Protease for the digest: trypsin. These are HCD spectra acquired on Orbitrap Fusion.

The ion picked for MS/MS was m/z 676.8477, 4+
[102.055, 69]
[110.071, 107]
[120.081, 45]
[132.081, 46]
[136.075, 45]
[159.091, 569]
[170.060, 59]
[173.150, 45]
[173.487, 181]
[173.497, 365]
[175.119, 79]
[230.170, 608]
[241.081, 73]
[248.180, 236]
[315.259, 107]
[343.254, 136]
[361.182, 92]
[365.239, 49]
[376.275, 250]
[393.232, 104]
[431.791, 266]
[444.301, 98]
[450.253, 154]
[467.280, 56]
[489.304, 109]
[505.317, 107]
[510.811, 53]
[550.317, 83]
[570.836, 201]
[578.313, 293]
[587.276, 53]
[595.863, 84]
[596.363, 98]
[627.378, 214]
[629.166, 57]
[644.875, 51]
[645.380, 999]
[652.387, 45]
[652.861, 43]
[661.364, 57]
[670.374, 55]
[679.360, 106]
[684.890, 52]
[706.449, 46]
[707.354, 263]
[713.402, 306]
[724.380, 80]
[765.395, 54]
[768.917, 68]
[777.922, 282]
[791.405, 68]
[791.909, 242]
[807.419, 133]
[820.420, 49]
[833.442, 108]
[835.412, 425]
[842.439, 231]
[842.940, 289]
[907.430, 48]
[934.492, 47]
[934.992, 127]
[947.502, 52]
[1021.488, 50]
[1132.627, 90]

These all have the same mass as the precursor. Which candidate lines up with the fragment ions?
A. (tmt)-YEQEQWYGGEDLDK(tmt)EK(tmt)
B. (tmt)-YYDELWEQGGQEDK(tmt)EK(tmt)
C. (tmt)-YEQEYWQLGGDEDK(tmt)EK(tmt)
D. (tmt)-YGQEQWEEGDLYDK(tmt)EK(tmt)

D; (tmt)-YGQEQWEEGDLYDK(tmt)EK(tmt). b and y ion matches: 6 for A, 6 for B, 5 for C and 16 for D.

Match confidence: 99%
Fragment ions: 376.275 = y1, 505.317 = y2, 431.791 = y3++, 489.304 = y4++, 570.836 = y5++, 627.378 = y6++, 684.890 = y7++, 713.402 = y8++, 777.922 = y9++, 842.439 = y10++, 393.232 = b1, 450.253 = b2, 578.313 = b3, 707.354 = b4, 835.412 = b5, 1021.488 = b6, 768.917 = y9-H2O++, 833.442 = y10-H2O++, 365.239 = a1, 550.317 = a3, 679.360 = a4, 807.419 = a5, 765.395 = int. YDK(tmt)E, 102.055 = E immonium, 136.075 = Y immonium, 159.091 = W immonium, 230.170 = tag ion, 842.940 = y10++ iso1